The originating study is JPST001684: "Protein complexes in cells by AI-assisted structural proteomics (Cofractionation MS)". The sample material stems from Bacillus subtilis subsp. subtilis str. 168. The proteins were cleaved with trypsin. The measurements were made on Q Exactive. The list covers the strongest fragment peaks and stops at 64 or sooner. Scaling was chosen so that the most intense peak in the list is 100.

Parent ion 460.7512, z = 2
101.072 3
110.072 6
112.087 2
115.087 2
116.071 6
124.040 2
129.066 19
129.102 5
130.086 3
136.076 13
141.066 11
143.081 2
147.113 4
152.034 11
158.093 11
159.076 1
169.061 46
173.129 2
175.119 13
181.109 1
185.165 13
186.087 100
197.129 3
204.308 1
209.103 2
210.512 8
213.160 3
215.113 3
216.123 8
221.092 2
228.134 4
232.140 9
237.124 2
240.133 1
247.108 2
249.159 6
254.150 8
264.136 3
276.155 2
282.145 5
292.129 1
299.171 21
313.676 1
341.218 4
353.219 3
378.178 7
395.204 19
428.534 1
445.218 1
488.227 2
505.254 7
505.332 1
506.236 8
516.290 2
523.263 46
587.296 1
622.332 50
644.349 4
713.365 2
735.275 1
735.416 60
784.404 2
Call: GQLVQYGR (firm)
Modifications: none
Bond coverage: 6 of 7
From protein: DNA-directed RNA polymerase subunit beta (rpoB, P37870)
Residues: 3-10
Taxon: Bacillus subtilis
Stretches of unproven order: G1-Q2
Annotated peaks:
- y1, 175.119
- y2, 232.140
- y3, 395.204
- y4, 523.263
- y5, 622.332
- y6, 735.416
- b2, 186.087
- b3, 299.171
- y2-17, 215.113
- y3-17, 378.178
- y4-18, 505.254
- y4-17, 506.236
- b2-17, 169.061
- b3-17, 282.145
- a2, 158.093
- internal LV-28, 185.165
- internal LV, 213.160
- internal YG, 221.092
- internal VQ, 228.134
- internal QY-28, 264.136
- internal QY, 292.129
- internal QLV, 341.218
- immonium Q, 101.072
- immonium R-17, 112.087
- immonium Y, 136.076